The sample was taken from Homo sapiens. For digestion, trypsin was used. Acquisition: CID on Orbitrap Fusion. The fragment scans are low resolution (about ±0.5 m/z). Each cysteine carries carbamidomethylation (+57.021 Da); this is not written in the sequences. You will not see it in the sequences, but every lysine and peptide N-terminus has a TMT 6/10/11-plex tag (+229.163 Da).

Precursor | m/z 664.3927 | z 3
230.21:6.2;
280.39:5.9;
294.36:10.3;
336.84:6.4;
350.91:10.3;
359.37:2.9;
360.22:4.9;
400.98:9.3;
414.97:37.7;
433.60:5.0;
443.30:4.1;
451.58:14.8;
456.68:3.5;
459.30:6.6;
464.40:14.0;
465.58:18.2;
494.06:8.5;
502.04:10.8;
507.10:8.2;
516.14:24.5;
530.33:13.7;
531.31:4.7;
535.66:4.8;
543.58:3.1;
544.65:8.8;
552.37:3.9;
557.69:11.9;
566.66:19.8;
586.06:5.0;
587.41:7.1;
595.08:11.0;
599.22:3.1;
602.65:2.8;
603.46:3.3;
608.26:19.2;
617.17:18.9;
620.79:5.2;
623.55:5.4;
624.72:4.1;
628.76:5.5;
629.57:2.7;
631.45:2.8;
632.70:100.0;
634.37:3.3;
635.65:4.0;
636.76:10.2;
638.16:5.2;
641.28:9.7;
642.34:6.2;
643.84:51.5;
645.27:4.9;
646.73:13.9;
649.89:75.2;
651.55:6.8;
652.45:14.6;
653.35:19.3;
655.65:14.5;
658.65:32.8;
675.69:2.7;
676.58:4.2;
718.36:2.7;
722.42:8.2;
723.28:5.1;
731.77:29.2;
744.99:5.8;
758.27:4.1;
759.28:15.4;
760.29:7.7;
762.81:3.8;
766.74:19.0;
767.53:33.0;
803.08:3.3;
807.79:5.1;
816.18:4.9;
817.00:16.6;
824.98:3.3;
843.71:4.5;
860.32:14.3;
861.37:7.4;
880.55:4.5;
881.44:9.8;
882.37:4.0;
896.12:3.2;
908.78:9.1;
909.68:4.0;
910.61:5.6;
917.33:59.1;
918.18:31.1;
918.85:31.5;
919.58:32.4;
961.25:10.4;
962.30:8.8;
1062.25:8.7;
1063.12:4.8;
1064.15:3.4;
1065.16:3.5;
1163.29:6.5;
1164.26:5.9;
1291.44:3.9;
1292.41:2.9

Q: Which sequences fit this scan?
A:
#1 KIQTTTTTQAVQGR | near certain

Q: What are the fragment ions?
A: 360.22: y3 | 459.30: y4 | 530.33: y5 | 759.28: y7 | 860.32: y8 | 961.25: y9 | 1291.44: y12 | 646.73: y12 2+ | 587.41: b1 | 294.36: b1 2+ | 350.91: b2 2+ | 414.97: b3 2+ | 465.58: b4 2+ | 516.14: b5 2+ | 566.66: b6 2+ | 617.17: b7 2+ | 731.77: b9 2+ | 766.74: b10 2+ | 880.55: b12 2+ | 908.78: b13 2+ | 641.28: y6-NH3 | 722.42: b9-H2O 2+ | 531.31: y5 iso1 | 760.29: y7 iso1 | 861.37: y8 iso1 | 1292.41: y12 iso1

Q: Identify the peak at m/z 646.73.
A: m/z 646.73 is y12 2+: the last 12 residues (QTTTTTQAVQGR), charge 2+.

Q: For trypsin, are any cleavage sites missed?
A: 1, on the C-terminal side of K1.